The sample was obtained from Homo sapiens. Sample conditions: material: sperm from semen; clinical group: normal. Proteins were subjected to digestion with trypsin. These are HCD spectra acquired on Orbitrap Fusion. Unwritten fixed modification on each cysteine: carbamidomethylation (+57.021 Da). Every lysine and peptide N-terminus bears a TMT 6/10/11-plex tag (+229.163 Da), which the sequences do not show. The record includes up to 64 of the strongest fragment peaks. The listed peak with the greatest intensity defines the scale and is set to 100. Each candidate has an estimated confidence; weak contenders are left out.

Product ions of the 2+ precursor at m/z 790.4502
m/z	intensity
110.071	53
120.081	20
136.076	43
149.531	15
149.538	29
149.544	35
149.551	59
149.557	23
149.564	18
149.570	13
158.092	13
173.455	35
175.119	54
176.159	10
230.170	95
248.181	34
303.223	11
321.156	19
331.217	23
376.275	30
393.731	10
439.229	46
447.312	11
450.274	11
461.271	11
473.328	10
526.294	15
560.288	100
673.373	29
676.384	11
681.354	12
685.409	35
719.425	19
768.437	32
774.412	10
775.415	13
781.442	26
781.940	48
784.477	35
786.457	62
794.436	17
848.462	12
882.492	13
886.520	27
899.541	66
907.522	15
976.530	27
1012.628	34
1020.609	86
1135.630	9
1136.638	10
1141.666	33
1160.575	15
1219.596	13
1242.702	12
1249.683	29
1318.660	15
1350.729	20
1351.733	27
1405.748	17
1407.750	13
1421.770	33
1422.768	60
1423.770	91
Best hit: TNDLLLLETYR
Assignment confidence: near certain
Molecular formula: C68[13C]4H119N16[15N]O22
Theoretical neutral mass: 1578.8820 Da
Explained intensity: 49%
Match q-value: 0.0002
Source protein: Coiled-coil domain-containing protein 63 (CCDC63, Q8NA47)
Position in protein: 454-464
Species: Homo sapiens
Observed mass: 1578.886 Da
Order taken from the database: none
Labelled peaks: 175.119 y1, 439.229 y3, 681.354 y5, 794.436 y6, 907.522 y7, 1020.609 y8, 1135.630 y9, 1249.683 y10, 331.217 b1, 560.288 b3, 673.373 b4, 786.457 b5, 899.541 b6, 1012.628 b7, 1141.666 b8, 1242.702 b9, 158.092 y1-NH3, 321.156 y2-NH3, 768.437 b5-H2O, 303.223 a1, 781.442 precursor-H2O++, 781.940 precursor-NH3++, 136.076 immonium Y, 230.170 whole tag, 1136.638 y9 13C